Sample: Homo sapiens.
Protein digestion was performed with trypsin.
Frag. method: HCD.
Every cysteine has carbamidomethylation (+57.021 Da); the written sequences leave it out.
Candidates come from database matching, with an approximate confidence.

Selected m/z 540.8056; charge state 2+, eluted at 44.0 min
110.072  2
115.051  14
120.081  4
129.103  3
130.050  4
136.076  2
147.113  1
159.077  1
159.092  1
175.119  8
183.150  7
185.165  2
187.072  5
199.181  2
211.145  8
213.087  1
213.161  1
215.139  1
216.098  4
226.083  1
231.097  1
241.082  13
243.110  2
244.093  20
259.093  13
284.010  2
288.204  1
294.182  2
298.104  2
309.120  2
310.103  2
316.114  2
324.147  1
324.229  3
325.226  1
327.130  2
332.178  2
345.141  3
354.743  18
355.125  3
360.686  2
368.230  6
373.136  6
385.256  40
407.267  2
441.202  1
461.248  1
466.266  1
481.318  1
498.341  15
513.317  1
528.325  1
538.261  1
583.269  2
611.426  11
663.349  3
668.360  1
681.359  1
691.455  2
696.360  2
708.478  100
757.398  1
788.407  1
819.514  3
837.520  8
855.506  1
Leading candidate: GGQ[Deamidated]EPLLPLR (confident)
Mods: deamidation on Q3
Elemental formula: C48H81N13O15
Calculated monoisotopic mass: 1079.5975 Da
Mass error: -0.8 ppm
Organism: Homo sapiens
Matched peaks:
- 115.051: b2
- 159.077: GQ[Deamidated]-CO internal
- 175.119: y1
- 183.150: PL-CO internal
- 187.072: GQ[Deamidated] internal
- 211.145: PL internal
- 216.098: a3
- 226.083: b3-H2O
- 231.097: Q[Deamidated]E-CO internal
- 241.082: Q[Deamidated]E-H2O internal
- 244.093: b3
- 259.093: Q[Deamidated]E internal
- 288.204: y2
- 298.104: GQ[Deamidated]E-H2O internal
- 316.114: GQ[Deamidated]E internal
- 324.229: PLL internal
- 345.141: a4
- 354.743: y6++
- 355.125: b4-H2O
- 368.230: y3-NH3
- 373.136: b4
- 385.256: y3
- 481.318: y4-NH3
- 498.341: y4
- 583.269: b6
- 611.426: y5
- 668.360: a7
- 691.455: y6-NH3
- 696.360: b7
- 708.478: y6
- 819.514: y7-H2O
- 837.520: y7